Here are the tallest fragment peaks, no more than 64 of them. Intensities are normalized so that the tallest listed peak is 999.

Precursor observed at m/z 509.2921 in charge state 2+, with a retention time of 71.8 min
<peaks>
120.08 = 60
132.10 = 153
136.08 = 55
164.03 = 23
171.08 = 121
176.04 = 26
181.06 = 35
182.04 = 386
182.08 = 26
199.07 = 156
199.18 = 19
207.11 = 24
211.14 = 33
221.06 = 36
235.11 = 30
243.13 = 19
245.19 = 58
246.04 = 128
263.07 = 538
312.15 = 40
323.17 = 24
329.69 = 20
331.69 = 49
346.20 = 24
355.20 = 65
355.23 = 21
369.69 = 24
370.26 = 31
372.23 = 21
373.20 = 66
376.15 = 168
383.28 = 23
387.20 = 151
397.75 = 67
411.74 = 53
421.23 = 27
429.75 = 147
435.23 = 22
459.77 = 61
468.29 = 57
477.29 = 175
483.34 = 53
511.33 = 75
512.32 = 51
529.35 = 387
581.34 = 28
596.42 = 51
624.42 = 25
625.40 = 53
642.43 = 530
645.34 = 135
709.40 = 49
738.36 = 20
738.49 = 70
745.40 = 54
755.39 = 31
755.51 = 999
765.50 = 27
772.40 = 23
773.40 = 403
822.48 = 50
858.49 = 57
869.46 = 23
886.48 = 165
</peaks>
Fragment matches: 755.51 [y6], 263.07 [b2], 642.43 [y5], 773.40 [b6], 529.35 [y4], 477.29 [parent-CH4SO(2+)], 376.15 [b3], 886.48 [b7], 199.07 [b2-CH4SO], 132.10 [y1], 387.20 [b6(2+)], 645.34 [b5], 511.33 [y4-H2O], 738.49 [y6-NH3], 245.19 [y2], 858.49 [a7], 745.40 [a6], 625.40 [y5-NH3], 512.32 [y4-NH3], 822.48 [b7-CH4SO], 709.40 [b6-CH4SO], 312.15 [b3-CH4SO], 755.39 [b6-H2O], 581.34 [b5-CH4SO], 323.17 [b5(2+)], 869.46 [b7-NH3], 383.28 [int. LIR], 435.23 [b7-NH3(2+)], 355.23 [y3-H2O]
Leading candidate: DM(+15.99)LIRQLL
Estimated confidence: very strong, 99%
Backbone bonds with an ion: 6 of 7; From protein: RNA-binding protein 25 (RBM25, P49756); Observed mass: 1016.570 Da

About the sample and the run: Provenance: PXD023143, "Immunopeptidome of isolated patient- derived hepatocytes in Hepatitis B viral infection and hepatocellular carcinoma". This sample is of Homo sapiens origin. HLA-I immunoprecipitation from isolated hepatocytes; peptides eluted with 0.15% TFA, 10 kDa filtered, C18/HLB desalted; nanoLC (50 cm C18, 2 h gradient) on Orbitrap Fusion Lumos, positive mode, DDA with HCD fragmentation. The sample: extract: HLA-I bound peptides (immunoprecipitation). Protease digestion: not performed. Which instrument and fragmentation? Orbitrap Fusion Lumos and HCD.